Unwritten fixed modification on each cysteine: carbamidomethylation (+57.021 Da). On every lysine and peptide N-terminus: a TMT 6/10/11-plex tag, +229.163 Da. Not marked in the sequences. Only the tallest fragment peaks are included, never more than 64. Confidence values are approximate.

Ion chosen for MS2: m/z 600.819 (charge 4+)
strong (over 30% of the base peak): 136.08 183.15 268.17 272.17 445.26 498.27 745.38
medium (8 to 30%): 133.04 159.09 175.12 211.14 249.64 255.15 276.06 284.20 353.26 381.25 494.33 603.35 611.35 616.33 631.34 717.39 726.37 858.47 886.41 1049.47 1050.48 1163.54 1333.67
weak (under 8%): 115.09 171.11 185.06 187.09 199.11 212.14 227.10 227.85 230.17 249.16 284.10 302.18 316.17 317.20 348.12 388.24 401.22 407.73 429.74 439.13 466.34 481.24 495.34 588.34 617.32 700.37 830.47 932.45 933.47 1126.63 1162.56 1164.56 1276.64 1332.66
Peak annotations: {"y1+ +R": 175.12, "y2+ +P": 272.17, "y3+ +E": 401.22, "y4+ +P": 498.27, "y4++": 249.64, "y5+ +L": 611.35, "y6+ +D": 726.37, "y7+ +C": 886.41, "y8+ +Y": 1049.47, "y9+ +L": 1162.56, "y11+ +GL": 1332.66, "b1+ +S": 317.20, "b2+ +A": 388.24, "b3+ +G": 445.26, "b4+ +W": 631.34, "b5+ +N": 745.38, "b6+ +I": 858.47, "y2-NH3+": 255.15, "y4-NH3+": 481.24, "a4+": 603.35, "a5+": 717.39, "a6+": 830.47, "int(IG)": 171.11, "int(IP-CO)": 183.15, "int(PE-CO)": 199.11, "int(IP)": 211.14, "int(PE)": 227.10, "int(PIG)": 268.17, "int(CD)": 276.06, "int(IGL)": 284.20, "int(IPIG)": 381.25, "int(YCD)": 439.13, "int(PIGLL)": 494.33, "Imm-C(cam)": 133.04, "Imm-Y": 136.08, "Imm-W": 159.09, "tag ion": 230.17, "y8+ iso1": 1050.48}
Top hit: SAGWNIPIGLLYCDLPEPR, 0.99
Mods: only the fixed ones | Calculated mass: 2399.2510 Da | Bond coverage: 16 of 18 | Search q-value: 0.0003 | Protein's organism: Homo sapiens | Neutral mass: 2399.247 Da | Residues the ladder does not order: P7-I8, G9-L10

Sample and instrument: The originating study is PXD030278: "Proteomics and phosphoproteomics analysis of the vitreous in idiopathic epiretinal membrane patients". The specimen is from Homo sapiens. Conditions of this sample: material: vitreous humor. Proteins were subjected to digestion with trypsin. Precursors were fragmented using HCD; instrument: Orbitrap Exploris 480.